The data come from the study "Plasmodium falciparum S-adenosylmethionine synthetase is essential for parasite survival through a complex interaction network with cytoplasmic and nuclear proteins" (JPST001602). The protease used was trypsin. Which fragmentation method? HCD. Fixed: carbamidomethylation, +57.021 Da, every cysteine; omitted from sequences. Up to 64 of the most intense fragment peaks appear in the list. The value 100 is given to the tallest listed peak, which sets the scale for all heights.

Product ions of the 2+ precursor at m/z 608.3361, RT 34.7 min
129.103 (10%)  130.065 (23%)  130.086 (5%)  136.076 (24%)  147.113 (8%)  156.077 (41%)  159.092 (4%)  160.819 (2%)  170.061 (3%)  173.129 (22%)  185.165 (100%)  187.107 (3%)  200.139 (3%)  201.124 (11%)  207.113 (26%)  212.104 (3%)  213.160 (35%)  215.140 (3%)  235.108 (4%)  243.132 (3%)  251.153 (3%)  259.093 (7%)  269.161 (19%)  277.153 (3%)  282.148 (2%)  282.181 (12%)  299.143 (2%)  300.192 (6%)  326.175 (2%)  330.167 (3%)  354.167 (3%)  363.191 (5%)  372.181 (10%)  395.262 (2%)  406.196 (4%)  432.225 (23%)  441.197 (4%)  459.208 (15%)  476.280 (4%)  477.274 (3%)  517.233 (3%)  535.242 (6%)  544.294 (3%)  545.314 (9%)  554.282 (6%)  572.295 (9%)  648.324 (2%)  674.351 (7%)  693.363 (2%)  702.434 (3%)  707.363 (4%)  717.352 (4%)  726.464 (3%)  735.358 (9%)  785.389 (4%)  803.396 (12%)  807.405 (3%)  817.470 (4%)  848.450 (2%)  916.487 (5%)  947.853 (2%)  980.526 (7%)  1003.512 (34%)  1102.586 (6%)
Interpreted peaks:
  156.077 y1
  269.161 y2
  432.225 y3
  545.314 y4
  674.351 y5
  803.396 y6
  916.487 y7
  1003.512 y8
  1102.586 y9
  213.160 b2
  300.192 b3
  251.153 y2-H2O
  785.389 y6-H2O
  282.181 b3-H2O
  395.262 b4-H2O
  185.165 a2
  173.129 int. SI-CO
  187.107 int. VS
  201.124 int. SI
  259.093 int. EE
  277.153 int. IY
  330.167 int. SIE
  406.196 int. EIY
  459.208 int. SIEE
  535.242 int. EEIY
  136.076 immonium Y
Assignment: IVSIEEIYLH
Estimated confidence: confident, 99%
Chemical formula: C57H90N12O17; Theoretical neutral mass: 1214.6547 Da; Matched intensity: 68%; Backbone bonds with an ion: 9 of 9; Measured neutral mass: 1214.658 Da; Cleavage: one end was not made by the enzyme; Order not shown by the fragments: none